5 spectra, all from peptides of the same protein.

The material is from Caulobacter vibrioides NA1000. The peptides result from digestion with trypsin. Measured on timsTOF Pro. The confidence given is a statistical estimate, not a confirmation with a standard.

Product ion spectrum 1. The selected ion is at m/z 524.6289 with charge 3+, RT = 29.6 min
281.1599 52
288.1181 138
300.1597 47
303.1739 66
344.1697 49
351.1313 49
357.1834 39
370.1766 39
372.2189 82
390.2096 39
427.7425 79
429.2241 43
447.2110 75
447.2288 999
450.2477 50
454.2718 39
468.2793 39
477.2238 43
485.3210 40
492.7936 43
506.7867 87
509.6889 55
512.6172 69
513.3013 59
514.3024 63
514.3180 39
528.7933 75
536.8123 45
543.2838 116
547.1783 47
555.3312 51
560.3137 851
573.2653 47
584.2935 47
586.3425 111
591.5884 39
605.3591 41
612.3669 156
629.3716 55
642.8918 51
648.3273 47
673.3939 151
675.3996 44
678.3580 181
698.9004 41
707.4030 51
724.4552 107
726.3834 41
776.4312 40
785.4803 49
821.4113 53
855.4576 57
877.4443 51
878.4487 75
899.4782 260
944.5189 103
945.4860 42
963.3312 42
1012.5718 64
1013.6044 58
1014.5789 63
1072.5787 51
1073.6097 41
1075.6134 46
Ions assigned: 303.1739 (y2), 390.2096 (y3), 447.2288 (y4), 560.3137 (y5), 673.3939 (y6), 944.5189 (y9), 536.8123 (y10(2+)), 586.3425 (y11(2+)), 642.8918 (y12(2+)), 707.4030 (y13(2+)), 288.1181 (b3), 899.4782 (b9), 450.2477 (b9(2+)), 1012.5718 (b10), 506.7867 (b10(2+)), 429.2241 (y4-H2O), 543.2838 (y5-NH3), 698.9004 (y13-NH3(2+))
Best candidate: TGEIVKGDVLLGSQR [99%]

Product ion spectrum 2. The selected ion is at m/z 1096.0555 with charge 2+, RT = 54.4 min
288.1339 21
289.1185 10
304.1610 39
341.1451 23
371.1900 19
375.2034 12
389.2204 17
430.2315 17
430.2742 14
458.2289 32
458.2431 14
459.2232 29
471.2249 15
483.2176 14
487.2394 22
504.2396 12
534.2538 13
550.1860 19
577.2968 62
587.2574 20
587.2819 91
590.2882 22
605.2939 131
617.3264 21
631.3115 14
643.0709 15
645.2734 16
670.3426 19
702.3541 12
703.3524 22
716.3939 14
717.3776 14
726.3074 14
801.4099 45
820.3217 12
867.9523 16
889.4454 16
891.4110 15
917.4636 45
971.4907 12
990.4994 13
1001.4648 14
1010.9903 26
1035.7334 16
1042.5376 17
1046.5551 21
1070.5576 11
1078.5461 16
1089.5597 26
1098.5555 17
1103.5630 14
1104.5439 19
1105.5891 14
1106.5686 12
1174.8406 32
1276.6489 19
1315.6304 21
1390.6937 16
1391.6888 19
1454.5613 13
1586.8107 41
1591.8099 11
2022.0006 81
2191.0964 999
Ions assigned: 304.1610 (y2), 375.2034 (y3), 504.2396 (y4), 617.3264 (y5), 716.3939 (y6), 917.4636 (y8), 1103.5630 (y9), 1390.6937 (y12), 1586.8107 (y14), 1010.9903 (y18(2+)), 371.1900 (b4), 458.2289 (b5), 605.2939 (b6), 702.3541 (b7), 801.4099 (b8), 587.2819 (b6-H2O), 971.4907 (b10-H2O), 1070.5576 (b11-H2O), 430.2315 (a5), 577.2968 (a6), 2191.0964 (p), 1391.6888 (y12 M+1)
Best candidate: AVAESFPVSTVWSNVIEAER [99%]

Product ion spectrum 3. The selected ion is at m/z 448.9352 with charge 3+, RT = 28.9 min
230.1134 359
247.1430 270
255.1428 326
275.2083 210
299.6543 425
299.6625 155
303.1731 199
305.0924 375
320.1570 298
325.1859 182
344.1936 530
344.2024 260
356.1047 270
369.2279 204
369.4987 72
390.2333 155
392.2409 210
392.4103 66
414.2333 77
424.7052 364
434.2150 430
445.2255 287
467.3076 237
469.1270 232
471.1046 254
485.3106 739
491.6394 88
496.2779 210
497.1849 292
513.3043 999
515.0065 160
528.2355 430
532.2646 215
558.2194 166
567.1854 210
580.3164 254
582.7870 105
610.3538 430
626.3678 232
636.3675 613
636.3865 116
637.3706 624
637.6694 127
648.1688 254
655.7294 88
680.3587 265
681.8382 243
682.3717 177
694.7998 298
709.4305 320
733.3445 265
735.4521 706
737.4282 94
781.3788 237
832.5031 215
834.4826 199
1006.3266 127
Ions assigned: 275.2083 (y2), 390.2333 (y3), 636.3675 (y5), 735.4521 (y6), 832.5031 (y7), 414.2333 (b4), 513.3043 (b5), 610.3538 (b6), 709.4305 (b7), 496.2779 (b5-NH3), 485.3106 (a5)
Best candidate: KDGLVPVFVDKK [99%]

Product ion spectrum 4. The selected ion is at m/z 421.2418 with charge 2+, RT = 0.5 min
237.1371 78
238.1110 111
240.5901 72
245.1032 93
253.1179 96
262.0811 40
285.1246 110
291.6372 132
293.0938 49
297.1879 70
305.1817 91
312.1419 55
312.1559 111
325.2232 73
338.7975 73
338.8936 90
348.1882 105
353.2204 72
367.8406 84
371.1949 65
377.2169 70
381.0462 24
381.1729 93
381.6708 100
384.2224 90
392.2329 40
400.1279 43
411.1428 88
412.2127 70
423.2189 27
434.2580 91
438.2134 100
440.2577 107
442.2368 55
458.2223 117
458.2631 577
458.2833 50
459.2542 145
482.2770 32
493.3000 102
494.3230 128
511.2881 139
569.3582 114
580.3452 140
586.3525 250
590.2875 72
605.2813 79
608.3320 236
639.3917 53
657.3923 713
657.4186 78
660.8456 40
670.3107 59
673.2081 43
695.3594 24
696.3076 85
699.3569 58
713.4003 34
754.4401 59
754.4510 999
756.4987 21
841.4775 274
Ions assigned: 458.2631 (y4), 586.3525 (y5), 657.3923 (y6), 754.4510 (y7), 384.2224 (b4), 580.3452 (b6), 695.3594 (b7), 348.1882 (b7(2+)), 440.2577 (y4-H2O), 639.3917 (y6-H2O), 841.4775 (p), 312.1559 (int(PVD)), 325.2232 (int(KPV))
Best candidate: SPAKPVDK [99%]

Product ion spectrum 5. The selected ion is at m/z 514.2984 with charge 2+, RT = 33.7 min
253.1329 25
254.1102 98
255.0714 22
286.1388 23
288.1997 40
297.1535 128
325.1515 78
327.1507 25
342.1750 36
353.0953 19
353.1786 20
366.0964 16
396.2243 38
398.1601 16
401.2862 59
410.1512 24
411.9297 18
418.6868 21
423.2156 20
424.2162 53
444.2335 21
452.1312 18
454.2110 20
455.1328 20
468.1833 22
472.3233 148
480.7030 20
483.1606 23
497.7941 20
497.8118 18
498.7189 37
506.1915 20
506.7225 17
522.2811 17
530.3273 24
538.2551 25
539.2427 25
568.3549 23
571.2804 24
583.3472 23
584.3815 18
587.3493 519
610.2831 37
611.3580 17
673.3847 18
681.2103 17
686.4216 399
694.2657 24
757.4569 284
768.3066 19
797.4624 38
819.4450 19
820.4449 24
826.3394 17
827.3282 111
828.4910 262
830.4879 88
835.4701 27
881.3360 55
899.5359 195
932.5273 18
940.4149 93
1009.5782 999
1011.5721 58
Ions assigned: 288.1997 (y2), 401.2862 (y3), 472.3233 (y4), 587.3493 (y5), 686.4216 (y6), 757.4569 (y7), 828.4910 (y8), 899.5359 (y9), 342.1750 (b4), 253.1329 (b3-H2O), 254.1102 (b3-NH3), 325.1515 (b4-NH3), 424.2162 (b5-NH3), 538.2551 (b6-H2O), 539.2427 (b6-NH3), 610.2831 (b7-NH3), 835.4701 (b9-H2O), 286.1388 (int(AVD))
Best candidate: QAAAVDALLR [99%]

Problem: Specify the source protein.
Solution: Zinc-dependent metalloprotease, MMP subfamily 2 (CCNA_03467, A0A0H3CF07).

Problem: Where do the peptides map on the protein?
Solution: SPAKPVDK (28-35), KDGLVPVFVDKK (46-57), AVAESFPVSTVWSNVIEAER (135-154), TGEIVKGDVLLGSQR (379-393), QAAAVDALLR (623-632).

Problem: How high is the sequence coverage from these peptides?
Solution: In residues: 65 of 834, or 8%.